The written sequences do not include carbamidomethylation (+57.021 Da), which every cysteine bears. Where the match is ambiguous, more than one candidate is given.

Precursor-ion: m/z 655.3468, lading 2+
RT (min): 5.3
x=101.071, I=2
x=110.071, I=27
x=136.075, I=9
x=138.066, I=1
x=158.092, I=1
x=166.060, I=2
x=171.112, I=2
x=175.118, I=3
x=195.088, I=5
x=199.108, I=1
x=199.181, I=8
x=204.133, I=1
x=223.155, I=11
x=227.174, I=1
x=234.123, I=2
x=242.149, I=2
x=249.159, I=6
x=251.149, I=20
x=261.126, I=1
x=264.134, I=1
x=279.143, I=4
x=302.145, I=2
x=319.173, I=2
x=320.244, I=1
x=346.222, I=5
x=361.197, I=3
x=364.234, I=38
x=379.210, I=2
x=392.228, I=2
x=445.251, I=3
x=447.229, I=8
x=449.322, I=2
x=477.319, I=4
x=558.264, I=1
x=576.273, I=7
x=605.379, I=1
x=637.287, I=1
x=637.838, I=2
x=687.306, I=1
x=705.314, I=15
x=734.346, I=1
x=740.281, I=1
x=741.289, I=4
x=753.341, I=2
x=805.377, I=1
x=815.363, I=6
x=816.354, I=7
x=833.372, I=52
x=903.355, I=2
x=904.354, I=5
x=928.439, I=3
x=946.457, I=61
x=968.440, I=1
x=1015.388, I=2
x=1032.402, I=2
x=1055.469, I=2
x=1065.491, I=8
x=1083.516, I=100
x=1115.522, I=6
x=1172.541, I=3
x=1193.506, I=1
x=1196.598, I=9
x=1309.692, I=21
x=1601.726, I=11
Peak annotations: y10 at 1083.516, y9 at 946.457, y8 at 833.372, b3 at 364.234, H immonium at 110.071, p at 1309.692, int(IH) at 251.149, y7 at 705.314, int(IH-CO) at 223.155, y11 at 1196.598, y5 at 447.229, a2 at 199.181, y6 at 576.273, y8-NH3 at 816.354, y8-H2O at 815.363, b3-H2O at 346.222, b4 at 477.319, y9-H2O at 928.439, y1 at 175.118, a4 at 449.322, Q immonium at 101.071, int(HLQ) at 379.210, y3 at 319.173, y3-NH3 at 302.145, int(LQ) at 242.149, b5 at 605.379, y7-H2O at 687.306, y1-NH3 at 158.092, b2 at 227.174, y6-H2O at 558.264
Best candidate: IIHLQEEGASGR (99%)
Molecular formula: C55H92N18O19
Calculated monoisotopic mass: 1308.6786 Da
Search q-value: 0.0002
Order not fixed by the main ion series: G8-A9, S10-G11
Probably co-isolated: YPTPPSQHSYASSNAAER (3+, m/z 654.97): y7 at 734.346, y8 at 805.377, y9 at 968.440, y10 at 1055.469, y15 at 1601.726

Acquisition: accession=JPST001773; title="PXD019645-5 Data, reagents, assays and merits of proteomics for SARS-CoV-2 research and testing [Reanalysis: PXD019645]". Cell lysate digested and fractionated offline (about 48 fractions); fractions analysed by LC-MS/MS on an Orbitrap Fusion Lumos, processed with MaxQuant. The proteins underwent trypsin digestion. Measurements were performed with Orbitrap Fusion Lumos as the instrument.